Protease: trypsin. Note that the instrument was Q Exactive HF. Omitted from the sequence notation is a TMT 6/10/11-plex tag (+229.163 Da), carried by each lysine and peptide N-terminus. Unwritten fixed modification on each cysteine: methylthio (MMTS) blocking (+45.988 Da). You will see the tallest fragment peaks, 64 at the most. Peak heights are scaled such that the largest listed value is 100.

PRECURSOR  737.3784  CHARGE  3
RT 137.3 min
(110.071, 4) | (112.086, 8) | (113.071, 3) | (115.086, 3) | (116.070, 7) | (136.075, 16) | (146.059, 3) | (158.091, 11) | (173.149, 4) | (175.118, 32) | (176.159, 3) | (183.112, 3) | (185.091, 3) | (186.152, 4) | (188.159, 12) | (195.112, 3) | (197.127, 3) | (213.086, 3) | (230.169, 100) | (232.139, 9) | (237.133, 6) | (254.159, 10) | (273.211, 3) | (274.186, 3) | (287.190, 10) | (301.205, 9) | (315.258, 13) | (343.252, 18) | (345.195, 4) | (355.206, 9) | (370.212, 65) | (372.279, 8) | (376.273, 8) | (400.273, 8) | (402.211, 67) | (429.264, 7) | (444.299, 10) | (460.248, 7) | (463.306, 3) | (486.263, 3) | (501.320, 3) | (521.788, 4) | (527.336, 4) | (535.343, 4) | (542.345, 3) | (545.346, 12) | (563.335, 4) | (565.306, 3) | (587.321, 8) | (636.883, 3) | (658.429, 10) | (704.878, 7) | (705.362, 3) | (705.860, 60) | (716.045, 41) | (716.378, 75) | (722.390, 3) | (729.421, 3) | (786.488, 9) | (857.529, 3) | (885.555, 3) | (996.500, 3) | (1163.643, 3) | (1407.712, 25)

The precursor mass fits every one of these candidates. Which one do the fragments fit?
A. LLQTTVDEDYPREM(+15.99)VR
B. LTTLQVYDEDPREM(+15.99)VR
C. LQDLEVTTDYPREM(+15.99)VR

Candidate B. For the b and y ions, the match counts are 7 for A, 11 for B and 5 for C.

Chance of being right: 99%
What each peak is:
112.086 immonium R-NH3
136.075 immonium Y
158.091 y1-NH3
175.118 y1
230.169 cleaved tag
274.186 y2
315.258 a1
343.252 b1
370.212 y6-CH4SO²⁺
402.211 y6²⁺
444.299 b2
486.263 y4-CH4SO
527.336 b3-H2O
545.346 b3
658.429 b4
716.045 precursor-CH4SO³⁺
716.378 precursor-CH4SO³⁺ isotope
786.488 b5
885.555 b6
1163.643 b8
1407.712 b10